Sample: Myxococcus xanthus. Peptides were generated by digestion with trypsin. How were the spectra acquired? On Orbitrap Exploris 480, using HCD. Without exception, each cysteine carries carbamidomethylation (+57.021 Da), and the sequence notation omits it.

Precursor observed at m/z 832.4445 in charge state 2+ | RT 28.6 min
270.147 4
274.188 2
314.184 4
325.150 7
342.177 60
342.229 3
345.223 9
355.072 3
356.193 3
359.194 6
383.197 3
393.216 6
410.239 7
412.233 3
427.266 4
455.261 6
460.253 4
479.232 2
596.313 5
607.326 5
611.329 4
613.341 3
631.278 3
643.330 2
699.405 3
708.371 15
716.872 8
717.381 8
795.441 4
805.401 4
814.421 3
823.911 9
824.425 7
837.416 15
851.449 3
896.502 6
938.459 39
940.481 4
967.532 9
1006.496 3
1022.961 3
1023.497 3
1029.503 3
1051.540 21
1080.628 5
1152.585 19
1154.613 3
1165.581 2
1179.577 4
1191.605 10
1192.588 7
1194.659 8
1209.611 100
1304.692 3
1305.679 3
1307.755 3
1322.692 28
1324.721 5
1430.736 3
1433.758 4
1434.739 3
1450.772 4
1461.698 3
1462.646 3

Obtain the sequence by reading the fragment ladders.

Precursor m/z 832.4445 at 2+ works out to 1662.874 Da neutral mass.

y ions, from the C-terminus, starting at water plus a proton (19.018):
y2 274.188: +255.170 = a gap that fits R + V (order open)
y3 345.223: +71.035 = A
y4 460.253: +115.030 = D
y5 607.326: +147.073 = F
y6 708.371: +101.045 = T
y7 837.416: +129.045 = E
y8 938.459: +101.043 = T
y9 1051.540: +113.081 = L/I
y10 1152.585: +101.045 = T
y11 1209.611: +57.026 = G
y12 1322.692: +113.081 = L/I
Going from the last y ion to the whole peptide (MH+): 341.19 = a gap, not read here

b ladder, starting at 1.007 for a proton, read from the N-terminus:
b ion 342.177: +341.170 = a gap, not read here
b ion 455.261: +113.084 = L/I
b ion 613.341: +158.080 = a gap that fits A + S, or G + T (order open)

Sequence with mass gaps: [341.170]LGTLTETFDA[255.170]. L is written for L/I.

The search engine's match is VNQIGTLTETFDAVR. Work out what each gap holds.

Gap 341.170 -> VNQ (341.170)
Gap 255.170 -> VR (255.170)
Whole peptide: calculated 1662.858 Da, measured 1662.874.

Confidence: good
Labelled peaks:
- 274.19: y2
- 314.18: a3
- 325.15: b3-NH3
- 342.18: b3
- 345.22: y3
- 356.19: internal-NQI
- 427.27: a4
- 455.26: b4
- 460.25: y4
- 596.31: b6-NH3
- 607.33: y5
- 613.34: b6
- 708.37: y6
- 716.87: y13-H2O^2+
- 717.38: y13-NH3^2+
- 823.91: p-NH3^2+
- 837.42: y7
- 938.46: y8
- 1051.54: y9
- 1152.59: y10
- 1191.61: y11-H2O
- 1192.59: y11-NH3
- 1209.61: y11
- 1304.69: y12-H2O
- 1305.68: y12-NH3
- 1322.69: y12
- 1450.77: y13